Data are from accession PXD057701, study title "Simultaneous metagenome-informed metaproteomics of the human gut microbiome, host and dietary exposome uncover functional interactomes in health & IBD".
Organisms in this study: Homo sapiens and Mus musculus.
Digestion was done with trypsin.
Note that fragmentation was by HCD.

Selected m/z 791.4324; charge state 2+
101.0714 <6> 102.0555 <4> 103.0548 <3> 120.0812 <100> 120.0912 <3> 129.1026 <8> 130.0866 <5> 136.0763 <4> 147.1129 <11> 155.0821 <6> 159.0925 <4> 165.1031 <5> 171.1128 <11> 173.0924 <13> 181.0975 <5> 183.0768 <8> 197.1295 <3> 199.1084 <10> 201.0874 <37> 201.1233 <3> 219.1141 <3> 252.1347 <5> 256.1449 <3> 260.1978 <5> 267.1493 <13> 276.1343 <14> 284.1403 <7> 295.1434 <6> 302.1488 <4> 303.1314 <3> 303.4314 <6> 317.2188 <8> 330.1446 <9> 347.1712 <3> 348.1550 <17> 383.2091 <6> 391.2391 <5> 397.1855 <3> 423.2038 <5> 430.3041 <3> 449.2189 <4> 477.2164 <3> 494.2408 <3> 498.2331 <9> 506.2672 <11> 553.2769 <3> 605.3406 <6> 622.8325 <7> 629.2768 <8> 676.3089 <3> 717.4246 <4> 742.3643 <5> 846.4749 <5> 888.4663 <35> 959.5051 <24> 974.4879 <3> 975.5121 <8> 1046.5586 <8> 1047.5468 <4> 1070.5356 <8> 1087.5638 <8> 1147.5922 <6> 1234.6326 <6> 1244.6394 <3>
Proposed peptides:
- (-17.03)-QILPTAEETWLGLK, probability 0.90
Chemical formula: C74H116N16O22; Calculated monoisotopic mass: 1580.8450 Da; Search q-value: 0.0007
Fragment matches: 101.0714 -> imm Q | 102.0555 -> imm E | 129.1026 -> y1-H2O | 130.0866 -> y1-NH3 | 147.1129 -> y1 | 159.0925 -> imm W | 197.1295 -> a2 | 260.1978 -> y2 | 317.2188 -> y3 | 430.3041 -> y4 | 622.8325 -> y11^2+ | 717.4246 -> y6 | 846.4749 -> y7 | 975.5121 -> y8 | 1046.5586 -> y9 | 1147.5922 -> y10 | 1244.6394 -> y11